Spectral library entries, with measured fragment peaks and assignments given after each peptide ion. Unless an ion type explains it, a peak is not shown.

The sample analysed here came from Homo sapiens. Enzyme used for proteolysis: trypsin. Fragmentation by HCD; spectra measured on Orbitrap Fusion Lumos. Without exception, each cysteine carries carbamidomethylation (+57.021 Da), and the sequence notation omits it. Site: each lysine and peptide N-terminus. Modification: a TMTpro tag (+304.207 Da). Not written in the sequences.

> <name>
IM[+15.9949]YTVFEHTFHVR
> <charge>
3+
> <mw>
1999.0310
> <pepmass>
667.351
110.0714 : 31 Imm-H,
120.0809 : 31 Imm-F,
136.0758 : 28 Imm-Y,
175.1189 : 28 y1,
389.7091 : 22 y6-18^2+,
390.3036 : 21 a1,
398.7142 : 30 y6^2+,
411.2462 : 19 y3,
418.2988 : 53 b1,
501.3360 : 16 b2-64,
536.7699 : 17 y8^2+,
558.3148 : 40 y4,
565.3342 : 55 b2,
646.0185 : 40 prec-64^3+,
659.3625 : 75 y5,
664.3994 : 16 b3-64,
728.3976 : 25 b3,
765.4465 : 31 b4-64,
796.4208 : 78 y6,
811.4343 : 18 b4-18,
829.4449 : 33 b4,
864.5148 : 20 b5-64,
925.4634 : 59 y7,
928.5132 : 24 b5,
1072.5309 : 100 y8,
1140.6251 : 18 b7-64,
1171.5996 : 31 y9,
1204.6226 : 12 b7,
1272.6471 : 19 y10,
1435.7104 : 13 y11,
1518.7468 : 17 y12-64
Confidence: high

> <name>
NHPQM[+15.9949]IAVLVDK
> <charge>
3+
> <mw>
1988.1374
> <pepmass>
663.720
226.1186 : 15 int(PQ),
278.6622 : 7 b2^2+,
305.2147 : 8 intact tag,
373.1541 : 20 int(PQM[+15.9949]),
391.2177 : 58 b4^2+,
419.2583 : 20 b1,
451.3206 : 51 y1,
464.7356 : 83 b5^2+,
486.2384 : 9 int(PQM[+15.9949]I),
521.2778 : 58 b6^2+,
528.3220 : 31 a2,
556.3169 : 100 b2,
556.7962 : 77 b7^2+,
566.3475 : 67 y2,
606.3306 : 28 b8^2+,
665.4159 : 63 y3,
778.4999 : 61 y4,
781.4280 : 6 b4,
877.5680 : 32 y5,
948.6052 : 24 y6,
1061.6884 : 6 y7
Confidence: high